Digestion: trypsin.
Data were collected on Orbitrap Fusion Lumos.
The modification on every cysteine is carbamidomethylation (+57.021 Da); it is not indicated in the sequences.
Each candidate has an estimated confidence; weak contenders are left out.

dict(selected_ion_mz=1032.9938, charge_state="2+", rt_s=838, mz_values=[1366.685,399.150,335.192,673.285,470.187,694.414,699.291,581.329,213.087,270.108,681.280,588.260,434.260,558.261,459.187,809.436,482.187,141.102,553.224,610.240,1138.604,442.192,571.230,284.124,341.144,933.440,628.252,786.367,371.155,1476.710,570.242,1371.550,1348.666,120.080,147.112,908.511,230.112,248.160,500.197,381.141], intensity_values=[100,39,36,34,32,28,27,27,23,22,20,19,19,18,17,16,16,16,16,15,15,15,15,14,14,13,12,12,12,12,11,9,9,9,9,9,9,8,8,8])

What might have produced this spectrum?
APDGETQPMTEVDLFVSTK (near certain)

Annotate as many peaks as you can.
m/z 120.080: immonium F
m/z 141.102: a2
m/z 147.112: y1
m/z 213.087: int(PD)
m/z 230.112: int(TQ)
m/z 248.160: y2
m/z 270.108: int(PDG)
m/z 284.124: b3
m/z 335.192: y3
m/z 341.144: b4
m/z 399.150: int(PDGE)
m/z 434.260: y4
m/z 442.192: a5
m/z 459.187: int(PMTE)
m/z 470.187: b5
m/z 500.197: int(PDGET)
m/z 553.224: b6-H2O
m/z 558.261: int(PMTEV)
m/z 571.230: b6
m/z 581.329: y5
m/z 628.252: int(PDGETQ)
m/z 673.285: int(PMTEVD)
m/z 681.280: b7-H2O
m/z 694.414: y6
m/z 699.291: b7
m/z 809.436: y7
m/z 908.511: y8
m/z 1138.604: y10
m/z 1348.666: y12-H2O
m/z 1366.685: y12
m/z 1371.550: b13

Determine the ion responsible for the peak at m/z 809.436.
Peak at m/z 809.436, assigned y7: the last 7 residues (DLFVSTK), charge 1+.

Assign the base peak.
m/z 1366.685 is labelled y12, which refers to the last 12 residues (PMTEVDLFVSTK), charge 1+.

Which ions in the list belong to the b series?
b3, b4, b5, b6, b7 and b13.